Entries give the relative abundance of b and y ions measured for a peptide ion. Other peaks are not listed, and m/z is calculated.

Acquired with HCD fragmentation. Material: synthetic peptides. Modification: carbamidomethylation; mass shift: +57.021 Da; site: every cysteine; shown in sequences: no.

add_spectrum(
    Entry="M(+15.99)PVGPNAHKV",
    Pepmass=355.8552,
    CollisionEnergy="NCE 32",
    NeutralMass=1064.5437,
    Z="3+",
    data={118.086: (12, "y1"), 192.124: (16, "y3^2"), 227.642: (16, "y4^2"), 245.095: (28, "b2"), 246.181: (100, "y2"), 284.664: (8, "y5^2"), 333.190: (60, "y6^2"), 344.164: (16, "b3"), 361.701: (44, "y7^2"), 383.240: (84, "y3"), 401.185: (64, "b4"), 411.235: (12, "y8^2"), 454.277: (44, "y4"), 459.761: (4, "y9^2"), 498.238: (4, "b5"), 568.320: (44, "y5"), 665.373: (20, "y6"), 722.394: (52, "y7"), 821.463: (16, "y8")}
)

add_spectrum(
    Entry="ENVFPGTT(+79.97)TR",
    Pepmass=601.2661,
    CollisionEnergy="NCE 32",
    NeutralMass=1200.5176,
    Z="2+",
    data={175.119: (7, "y1"), 244.093: (71, "b2"), 276.167: (19, "y2"), 343.161: (47, "b3"), 356.655: (22, "y6^2"), 430.189: (7, "y7^2"), 490.230: (3, "b4"), 615.250: (11, "y5"), 712.303: (100, "y6"), 859.371: (17, "y7"), 958.439: (6, "y8")}
)

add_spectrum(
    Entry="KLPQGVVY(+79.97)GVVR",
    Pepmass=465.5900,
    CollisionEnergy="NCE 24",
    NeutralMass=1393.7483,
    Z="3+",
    data={175.119: (9, "y1"), 234.152: (2, "b4^2"), 242.186: (8, "b2"), 262.663: (6, "b5^2"), 274.187: (14, "y2"), 312.197: (11, "b6^2"), 337.157: (6, "y5^2"), 361.732: (3, "b7^2"), 373.256: (6, "y3"), 386.691: (100, "y6^2"), 430.277: (49, "y4"), 436.225: (7, "y7^2"), 464.736: (4, "y8^2"), 467.298: (7, "b4"), 483.246: (5, "b8^2"), 511.757: (2, "b9^2"), 524.319: (39, "b5"), 528.766: (1, "y9^2"), 577.292: (40, "y10^2"), 623.388: (62, "b6"), 633.834: (2, "y11^2"), 673.307: (93, "y5"), 722.456: (25, "b7"), 772.375: (62, "y6"), 871.444: (1, "y7"), 928.465: (5, "y8"), 965.486: (1, "b8"), 1022.507: (3, "b9")}
)

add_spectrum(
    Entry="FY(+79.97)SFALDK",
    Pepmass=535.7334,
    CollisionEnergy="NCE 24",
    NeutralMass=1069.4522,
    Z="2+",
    data={147.113: (26, "y1"), 262.140: (38, "y2"), 375.224: (20, "y3"), 391.105: (71, "b2"), 446.261: (22, "y4"), 478.137: (20, "b3"), 593.329: (16, "y5"), 625.206: (11, "b4"), 680.361: (100, "y6"), 696.243: (17, "b5"), 809.327: (7, "b6"), 923.391: (45, "y7")}
)

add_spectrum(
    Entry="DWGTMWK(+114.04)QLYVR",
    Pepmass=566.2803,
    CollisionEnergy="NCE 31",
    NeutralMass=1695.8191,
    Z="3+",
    data={175.119: (25, "y1"), 274.187: (34, "y2"), 302.114: (47, "b2"), 437.251: (91, "y3"), 460.769: (30, "y6^2"), 550.335: (66, "y4"), 553.809: (59, "y7^2"), 619.329: (30, "y8^2"), 678.393: (100, "y5"), 698.364: (58, "y10^2"), 920.531: (42, "y6"), 1106.611: (21, "y7")}
)

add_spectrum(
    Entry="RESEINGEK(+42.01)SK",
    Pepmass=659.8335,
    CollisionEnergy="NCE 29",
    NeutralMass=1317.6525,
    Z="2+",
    data={147.113: (46, "y1"), 234.145: (76, "y2"), 404.250: (64, "y3"), 502.226: (23, "b4"), 543.265: (12, "b9^2"), 590.314: (16, "y5"), 615.310: (42, "b5"), 704.357: (12, "y6"), 729.353: (32, "b6"), 786.374: (11, "b7"), 817.441: (9, "y7"), 915.417: (100, "b8"), 1085.522: (82, "b9"), 1172.554: (60, "b10")}
)